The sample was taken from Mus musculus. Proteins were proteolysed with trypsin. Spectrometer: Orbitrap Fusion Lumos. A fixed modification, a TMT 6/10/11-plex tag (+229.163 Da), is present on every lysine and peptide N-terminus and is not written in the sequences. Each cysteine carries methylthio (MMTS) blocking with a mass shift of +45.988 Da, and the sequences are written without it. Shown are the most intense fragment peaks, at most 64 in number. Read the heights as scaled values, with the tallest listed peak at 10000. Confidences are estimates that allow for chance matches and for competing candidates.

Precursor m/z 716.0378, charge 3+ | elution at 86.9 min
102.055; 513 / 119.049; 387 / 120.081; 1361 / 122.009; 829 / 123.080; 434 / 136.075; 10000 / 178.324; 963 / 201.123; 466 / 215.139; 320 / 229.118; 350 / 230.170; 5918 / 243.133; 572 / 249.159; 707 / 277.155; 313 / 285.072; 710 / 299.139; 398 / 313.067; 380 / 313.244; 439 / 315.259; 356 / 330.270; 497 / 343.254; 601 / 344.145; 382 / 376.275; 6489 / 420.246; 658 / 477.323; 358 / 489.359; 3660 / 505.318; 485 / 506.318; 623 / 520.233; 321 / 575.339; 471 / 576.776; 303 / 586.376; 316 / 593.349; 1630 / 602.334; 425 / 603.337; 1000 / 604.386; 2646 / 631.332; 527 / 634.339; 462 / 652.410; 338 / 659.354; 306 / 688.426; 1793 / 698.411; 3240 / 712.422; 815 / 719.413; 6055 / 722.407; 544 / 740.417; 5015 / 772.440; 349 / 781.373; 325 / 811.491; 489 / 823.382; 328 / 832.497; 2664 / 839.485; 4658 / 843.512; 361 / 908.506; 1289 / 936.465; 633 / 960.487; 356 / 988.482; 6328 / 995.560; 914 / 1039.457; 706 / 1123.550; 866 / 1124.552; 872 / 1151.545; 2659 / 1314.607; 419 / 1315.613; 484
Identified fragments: 376.275 (y1), 489.359 (y2), 604.386 (y3), 719.413 (y4), 832.497 (y5), 995.560 (y6), 343.254 (b1), 506.318 (b2), 593.349 (b3), 740.417 (b4), 839.485 (b5), 988.482 (b6), 1151.545 (b7), 1314.607 (b8), 586.376 (y3-H2O), 575.339 (b3-H2O), 722.407 (b4-H2O), 315.259 (a1), 712.422 (a4), 811.491 (a5), 960.487 (a6), 1123.550 (a7), 201.123 (int(LD-CO)), 229.118 (int(LD)), 249.159 (int(YL-CO)), 277.155 (int(YL)), 285.072 (int(CY-CO)), 313.067 (int(CY)), 344.145 (int(LDD)), 120.081 (Imm-F), 136.075 (Imm-Y), 230.170 (whole tag), 1124.552 (a7 iso1), 1315.613 (b8 iso1)
Proposed sequence: LYSFVCYYLDDLK
ID confidence: confident, 99%
Next best: none close
Chemical formula: C96[13C]8H154N16[15N]2O26S2
Precursor mass error: -0.8 ppm
Intensity explained: 78%
Protein match: Myomesin-1 (Myom1, Q62234)
Residues: 1459-1471
Species: Mus musculus